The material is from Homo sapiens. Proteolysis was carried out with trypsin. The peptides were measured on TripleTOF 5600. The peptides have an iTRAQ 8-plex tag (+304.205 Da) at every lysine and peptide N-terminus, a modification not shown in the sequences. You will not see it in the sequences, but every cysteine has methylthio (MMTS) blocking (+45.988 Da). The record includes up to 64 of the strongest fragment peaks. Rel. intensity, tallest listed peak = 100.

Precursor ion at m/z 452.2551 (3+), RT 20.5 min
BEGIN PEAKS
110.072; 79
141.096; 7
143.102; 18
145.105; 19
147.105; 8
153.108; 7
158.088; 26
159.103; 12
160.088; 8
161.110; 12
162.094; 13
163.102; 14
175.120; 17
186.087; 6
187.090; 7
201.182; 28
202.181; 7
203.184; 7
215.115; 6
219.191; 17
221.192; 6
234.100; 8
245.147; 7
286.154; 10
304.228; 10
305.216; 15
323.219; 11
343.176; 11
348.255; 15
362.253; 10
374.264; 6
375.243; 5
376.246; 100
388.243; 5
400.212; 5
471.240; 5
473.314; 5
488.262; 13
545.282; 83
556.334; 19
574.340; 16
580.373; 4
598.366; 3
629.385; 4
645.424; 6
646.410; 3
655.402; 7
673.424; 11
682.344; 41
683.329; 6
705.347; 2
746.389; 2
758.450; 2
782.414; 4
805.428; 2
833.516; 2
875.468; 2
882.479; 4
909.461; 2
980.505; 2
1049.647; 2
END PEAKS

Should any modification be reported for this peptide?
Nope.

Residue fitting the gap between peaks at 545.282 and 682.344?
That is a gap of 137.062, so it matches histidine (H) (residue mass 137.059).

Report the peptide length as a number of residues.
12 residues.

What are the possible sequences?
APTVHGGAGGAR
Probability correct: 0.99
Not ruled out: none

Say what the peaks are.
{"Imm-H": 110.072, "y1": 175.120, "int(GGA)": 186.087, "y3-NH3": 286.154, "intact tag": 305.216, "y4-NH3": 343.176, "a1": 348.255, "b1": 376.246, "y6-NH3": 471.240, "y6": 488.262, "y7": 545.282, "b3-H2O": 556.334, "b3": 574.340, "a4": 645.424, "b4-H2O": 655.402, "b4": 673.424, "y8": 682.344}